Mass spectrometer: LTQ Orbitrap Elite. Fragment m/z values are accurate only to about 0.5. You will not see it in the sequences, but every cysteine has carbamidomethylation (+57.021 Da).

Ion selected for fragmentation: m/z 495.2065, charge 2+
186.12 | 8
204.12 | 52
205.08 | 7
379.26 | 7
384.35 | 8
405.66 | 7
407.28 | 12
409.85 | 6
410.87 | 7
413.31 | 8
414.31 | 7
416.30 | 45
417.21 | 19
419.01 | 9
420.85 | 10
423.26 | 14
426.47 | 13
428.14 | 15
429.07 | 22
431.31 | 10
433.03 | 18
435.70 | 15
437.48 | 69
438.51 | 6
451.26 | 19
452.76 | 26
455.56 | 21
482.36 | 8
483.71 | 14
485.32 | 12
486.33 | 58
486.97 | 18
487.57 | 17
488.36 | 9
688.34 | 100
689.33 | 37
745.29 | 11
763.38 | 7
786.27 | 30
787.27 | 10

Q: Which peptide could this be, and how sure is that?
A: RSYS(+79.97)PDGK - strong, 95%

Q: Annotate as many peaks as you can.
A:
204.12	y2
416.30	y4
407.28	b3
786.27	b6
186.12	y2-H2O
485.32	y5-H3PO4
688.34	b6-H3PO4
745.29	b7-H3PO4
379.26	a3
486.33	precursor-H2O++
689.33	b6-H3PO4 isotope
787.27	b6 isotope